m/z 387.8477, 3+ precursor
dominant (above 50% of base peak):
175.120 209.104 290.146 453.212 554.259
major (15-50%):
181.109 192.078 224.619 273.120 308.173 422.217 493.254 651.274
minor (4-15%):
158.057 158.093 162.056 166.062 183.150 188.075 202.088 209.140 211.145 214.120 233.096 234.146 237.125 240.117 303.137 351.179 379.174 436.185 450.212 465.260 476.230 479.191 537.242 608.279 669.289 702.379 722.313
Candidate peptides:
1. AHVNADTYDR (prob. 0.99)
Precursor error: +0.2 ppm | Intensity explained: 77% | Bond coverage: 8 of 9 | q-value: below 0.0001 | Residues whose order the peaks leave open: A1-H2
Peak annotations: [(209.104, "b2"), (175.120, "y1"), (290.146, "y2"), (453.212, "y3"), (554.259, "y4"), (422.217, "b4"), (308.173, "b3"), (493.254, "b5"), (181.109, "a2"), (273.120, "y2-NH3"), (651.274, "y5-H2O"), (608.279, "b6"), (465.260, "a5"), (158.093, "y1-NH3"), (722.313, "y6-H2O"), (669.289, "y5"), (214.120, "int. VN"), (537.242, "y9-NH3^2"), (351.179, "int. HVN"), (476.230, "b5-NH3"), (436.185, "y3-NH3")]

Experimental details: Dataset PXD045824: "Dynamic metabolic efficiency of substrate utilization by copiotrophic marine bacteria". Organisms in this study: Alteromonas macleodii and Ruegeria pomeroyi DSS-3. Conditions of this sample: strain: DSS-3; material: cells; medium: acetate. For digestion, trypsin was used. What were the spectra measured on? Orbitrap Fusion.